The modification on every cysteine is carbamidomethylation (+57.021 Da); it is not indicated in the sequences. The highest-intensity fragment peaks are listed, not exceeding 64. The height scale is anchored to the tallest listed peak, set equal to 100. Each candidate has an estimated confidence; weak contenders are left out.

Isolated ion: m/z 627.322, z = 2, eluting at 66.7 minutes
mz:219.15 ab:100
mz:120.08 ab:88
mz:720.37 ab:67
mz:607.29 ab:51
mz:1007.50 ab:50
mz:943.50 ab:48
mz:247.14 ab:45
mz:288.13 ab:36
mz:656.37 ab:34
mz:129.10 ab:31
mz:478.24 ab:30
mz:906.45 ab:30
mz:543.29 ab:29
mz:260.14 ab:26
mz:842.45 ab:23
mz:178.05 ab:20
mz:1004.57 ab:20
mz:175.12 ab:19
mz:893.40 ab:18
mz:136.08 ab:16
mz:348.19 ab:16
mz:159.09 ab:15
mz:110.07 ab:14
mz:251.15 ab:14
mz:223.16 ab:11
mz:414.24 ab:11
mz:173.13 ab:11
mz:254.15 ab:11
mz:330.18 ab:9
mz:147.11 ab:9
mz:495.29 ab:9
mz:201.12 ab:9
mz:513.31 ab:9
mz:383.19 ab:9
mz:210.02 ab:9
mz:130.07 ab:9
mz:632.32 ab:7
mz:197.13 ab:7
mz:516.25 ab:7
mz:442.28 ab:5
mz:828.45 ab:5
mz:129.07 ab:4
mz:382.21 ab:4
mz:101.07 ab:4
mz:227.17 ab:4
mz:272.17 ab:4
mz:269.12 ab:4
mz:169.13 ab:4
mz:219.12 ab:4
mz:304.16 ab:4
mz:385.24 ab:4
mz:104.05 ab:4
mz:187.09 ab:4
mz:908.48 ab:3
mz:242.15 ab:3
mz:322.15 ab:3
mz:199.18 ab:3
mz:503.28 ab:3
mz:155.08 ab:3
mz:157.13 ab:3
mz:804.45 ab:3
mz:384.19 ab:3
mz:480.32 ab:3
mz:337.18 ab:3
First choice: FVTWIEGVM[Oxidation]R
Estimated confidence: 0.99
Alternative assignments: none close
Modified residues: oxidation on M9
Chemical formula: C58H88N14O15S
Calculated monoisotopic mass: 1252.6274 Da
Share of listed intensity explained: 71%
Bonds covered: 7 of 9
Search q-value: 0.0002
Protein: Plasminogen (PLG, P00747)
Location: 799-808
Organism: Homo sapiens
Precursor neutral mass: 1252.629 Da
Residues whose order the peaks leave open: F1-V2, G7-V8
Fragment assignments:
m/z 175.12: y1
m/z 322.15: y2
m/z 478.24: y4
m/z 607.29: y5
m/z 720.37: y6
m/z 906.45: y7
m/z 1007.50: y8
m/z 247.14: b2
m/z 348.19: b3
m/z 414.24: y4-CH4SO
m/z 543.29: y5-CH4SO
m/z 656.37: y6-CH4SO
m/z 842.45: y7-CH4SO
m/z 943.50: y8-CH4SO
m/z 330.18: b3-H2O
m/z 219.15: a2
m/z 173.13: VT-CO internal
m/z 201.12: VT internal
m/z 260.14: TW-CO internal
m/z 288.13: TW internal
m/z 104.05: Imm-M
m/z 120.08: Imm-F
m/z 159.09: Imm-W

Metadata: The sample material stems from Homo sapiens. Sample details: material: depleted plasma; time: baseline; treatment: none (pre-treatment); clinical group: axial spondyloarthritis, responder. The digesting enzyme was trypsin. MS used: Q Exactive HF.